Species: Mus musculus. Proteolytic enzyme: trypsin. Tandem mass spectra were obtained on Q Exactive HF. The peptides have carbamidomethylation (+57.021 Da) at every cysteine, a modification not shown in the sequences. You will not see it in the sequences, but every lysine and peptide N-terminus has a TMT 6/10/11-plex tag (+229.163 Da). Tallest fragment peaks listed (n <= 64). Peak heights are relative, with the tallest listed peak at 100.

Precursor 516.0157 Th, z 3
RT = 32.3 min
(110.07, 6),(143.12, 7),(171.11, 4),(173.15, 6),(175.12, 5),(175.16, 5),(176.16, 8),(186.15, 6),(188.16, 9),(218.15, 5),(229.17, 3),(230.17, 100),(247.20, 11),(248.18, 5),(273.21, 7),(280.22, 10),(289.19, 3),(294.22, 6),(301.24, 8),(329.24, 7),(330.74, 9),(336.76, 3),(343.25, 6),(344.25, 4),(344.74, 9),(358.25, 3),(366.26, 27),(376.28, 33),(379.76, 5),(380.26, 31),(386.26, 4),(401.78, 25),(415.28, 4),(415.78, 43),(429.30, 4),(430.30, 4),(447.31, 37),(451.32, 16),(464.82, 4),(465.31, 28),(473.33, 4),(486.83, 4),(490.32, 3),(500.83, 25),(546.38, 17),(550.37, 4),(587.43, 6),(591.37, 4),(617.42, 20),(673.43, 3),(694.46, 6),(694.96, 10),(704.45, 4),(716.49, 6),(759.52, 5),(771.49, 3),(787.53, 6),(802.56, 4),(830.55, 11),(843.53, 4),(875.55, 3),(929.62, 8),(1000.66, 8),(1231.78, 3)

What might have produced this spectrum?
KRSVAVAK (0.90)

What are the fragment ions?
230.17 tag ion, 294.22 b1²⁺, 376.28 y1, 415.78 b3²⁺, 429.30 y2-H2O, 447.31 y2, 465.31 b4²⁺, 500.83 b5²⁺, 546.38 y3, 550.37 b6²⁺, 587.43 b1, 617.42 y4, 716.49 y5, 802.56 a3, 830.55 b3, 929.62 b4, 1000.66 b5